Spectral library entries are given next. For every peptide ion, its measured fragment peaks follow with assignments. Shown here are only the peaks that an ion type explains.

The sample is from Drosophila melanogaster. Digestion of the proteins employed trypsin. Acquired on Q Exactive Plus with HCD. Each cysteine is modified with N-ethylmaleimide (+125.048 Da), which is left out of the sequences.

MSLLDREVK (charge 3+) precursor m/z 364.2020
• 84.045 75 <imm. E-H2O>
• 84.081 542 <imm. K-NH3>
• 86.097 1000 <imm. L/I>
• 88.040 65 <imm. D>
• 102.055 108 <imm. E>
• 104.053 797 <imm. M>
• 112.087 62 <imm. R-NH3>
• 129.102 638 <y1-H2O>
• 130.087 184 <y1-NH3>
• 147.113 347 <y1>
• 191.085 108 <a2>
• 219.080 61 <b2>
• 246.181 179 <y2>
• 380.221 126 <y6^2+>
• 436.764 213 <y7^2+>
• 480.280 469 <y8^2+>
• 531.325 43 <y4>
• 646.351 91 <y5>
• 759.437 176 <y6>
Estimated confidence: confident, 99%

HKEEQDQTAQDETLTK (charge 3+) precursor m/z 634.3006
• 147.113 236 <y1>
• 244.093 234 <int. QD>
• 248.161 368 <y2>
• 266.161 130 <b2>
• 346.125 164 <int. DET>
• 361.244 148 <y3>
• 384.170 388 <b6^2+>
• 408.709 92 <y7-H2O^2+>
• 439.194 128 <b7-H2O^2+>
• 439.685 184 <b7-NH3^2+>
• 448.199 204 <b7^2+>
• 462.293 224 <y4>
• 489.718 324 <b8-H2O^2+>
• 498.722 185 <b8^2+>
• 506.235 141 <b4-H2O>
• 525.236 129 <b9-H2O^2+>
• 534.243 134 <b9^2+>
• 591.333 368 <y5>
• 628.297 269 <precursor-H2O^3+>
• 628.630 744 <precursor-NH3^3+>
• 652.305 173 <b5>
• 655.784 99 <b11^2+>
• 706.361 832 <y6>
• 761.822 123 <b13-H2O^2+>
• 767.333 325 <b6>
• 817.395 315 <y7-NH3>
• 834.419 996 <y7>
• 882.410 96 <y15^2+>
• 895.395 111 <b7>
• 905.456 1000 <y8>
• 996.444 101 <b8>
• 1006.504 618 <y9>
Estimated confidence: confident, 99%

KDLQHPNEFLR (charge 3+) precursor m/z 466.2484
• 101.071 170 <imm. Q>
• 102.055 235 <imm. E>
• 110.072 836 <imm. H>
• 120.081 432 <imm. F>
• 175.119 760 <y1>
• 379.695 160 <y6-NH3^2+>
• 388.208 964 <y6^2+>
• 435.272 184 <y3>
• 456.737 234 <y7^2+>
• 460.574 1000 <precursor-NH3^3+>
• 511.762 164 <y8-H2O^2+>
• 564.314 312 <y4>
• 577.309 285 <y9^2+>
• 605.305 162 <b5-NH3>
• 622.331 367 <b5>
• 626.309 139 <y10-NH3^2+>
• 634.823 944 <y10^2+>
• 678.358 411 <y5>
• 775.409 959 <y6>
• 912.465 143 <y7>
Estimated confidence: confident, 99%

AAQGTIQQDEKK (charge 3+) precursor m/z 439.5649
• 101.071 501 <imm. Q>
• 115.087 1000 <a2>
• 129.102 332 <y1-H2O>
• 130.087 87 <y1-NH3>
• 131.082 42 <int. GT-CO>
• 143.082 676 <b2>
• 147.113 214 <y1>
• 159.077 49 <int. GT>
• 187.145 78 <int. TI-CO>
• 200.103 156 <int. AQ>
• 215.139 40 <int. TI>
• 271.140 45 <b3>
• 275.208 155 <y2>
• 379.197 60 <y6-H2O^2+>
• 379.689 129 <y6-NH3^2+>
• 386.239 39 <y3-H2O>
• 388.201 93 <y6^2+>
• 392.207 41 <y10^3+>
• 400.219 56 <int. QGTI>
• 404.250 54 <y3>
• 415.885 41 <y11^3+>
• 444.743 168 <y7^2+>
• 486.263 38 <y8-H2O^2+>
• 495.268 82 <y8^2+>
• 514.773 118 <y9-H2O^2+>
• 519.277 102 <y4>
• 523.778 615 <y9^2+>
• 578.802 385 <y10-H2O^2+>
• 579.295 812 <y10-NH3^2+>
• 587.808 153 <y10^2+>
• 614.816 38 <y11-NH3^2+>
• 623.324 171 <y11^2+>
• 629.326 60 <y5-H2O>
• 630.313 59 <y5-NH3>
• 647.338 209 <y5>
• 757.382 51 <y6-H2O>
• 758.367 140 <y6-NH3>
• 775.395 224 <y6>
• 888.477 69 <y7>
• 989.524 54 <y8>
• 1046.545 67 <y9>
Estimated confidence: confident, 99%

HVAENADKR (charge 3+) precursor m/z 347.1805
• 84.081 501 <imm. K-NH3>
• 87.056 168 <imm. N>
• 102.056 301 <imm. E>
• 110.072 1000 <imm. H>
• 112.087 137 <imm. R-NH3>
• 175.119 759 <y1>
• 209.140 371 <a2>
• 237.134 396 <b2>
• 302.163 142 <y5^2+>
• 303.214 473 <y2>
• 308.171 145 <b3>
• 341.506 260 <precursor-NH3^3+>
• 400.229 122 <y3-H2O>
• 402.204 385 <y7^2+>
• 418.241 298 <y3>
• 437.215 288 <b4>
• 451.739 140 <y8^2+>
• 489.278 160 <y4>
• 551.257 209 <b5>
Estimated confidence: confident, 99%